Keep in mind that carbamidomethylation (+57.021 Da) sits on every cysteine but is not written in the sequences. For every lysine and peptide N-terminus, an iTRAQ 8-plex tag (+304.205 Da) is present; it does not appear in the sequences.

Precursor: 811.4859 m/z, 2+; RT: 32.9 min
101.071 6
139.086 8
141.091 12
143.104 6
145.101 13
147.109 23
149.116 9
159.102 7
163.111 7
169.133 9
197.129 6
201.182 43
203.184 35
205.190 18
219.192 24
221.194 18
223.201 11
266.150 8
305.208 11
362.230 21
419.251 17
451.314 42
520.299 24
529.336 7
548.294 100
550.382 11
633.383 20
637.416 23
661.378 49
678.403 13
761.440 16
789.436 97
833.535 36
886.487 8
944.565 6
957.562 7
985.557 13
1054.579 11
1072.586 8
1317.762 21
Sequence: GGEIQPVSVK
Confidence: confident, 99%
Mods: only the fixed ones
Calculated mass: 1620.9660 Da
Precursor error: -5.4 ppm
Intensity explained: 66%
Backbone bonds with an ion: 9 of 9
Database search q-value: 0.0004
Protein match: 10 kDa heat shock protein, mitochondrial (HSPE1, A0A8C2NRB8)
Protein's organism: Capra hircus
Precursor neutral mass: 1620.957 Da
Order not fixed by the main ion series: none
Assigned peaks: 101.071 -> Imm-Q; 169.133 -> internal PV-CO; 197.129 -> internal PV; 305.208 -> whole tag; 362.230 -> b1; 419.251 -> b2; 451.314 -> y1; 520.299 -> a3; 548.294 -> b3; 550.382 -> y2; 633.383 -> a4; 637.416 -> y3; 661.378 -> b4; 761.440 -> a5; 789.436 -> b5; 833.535 -> y5; 886.487 -> b6; 944.565 -> y6-NH3; 957.562 -> a7; 985.557 -> b7; 1054.579 -> b8-H2O; 1072.586 -> b8

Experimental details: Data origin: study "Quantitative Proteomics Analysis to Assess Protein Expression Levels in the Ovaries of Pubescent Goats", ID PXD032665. Organism of origin: Capra hircus. Experimental condition: strain: Anhui white goat; material: ovary; itraq mix: prepubertal and pubertal ovaries. The digestion used trypsin. These spectra were measured on Q Exactive HF.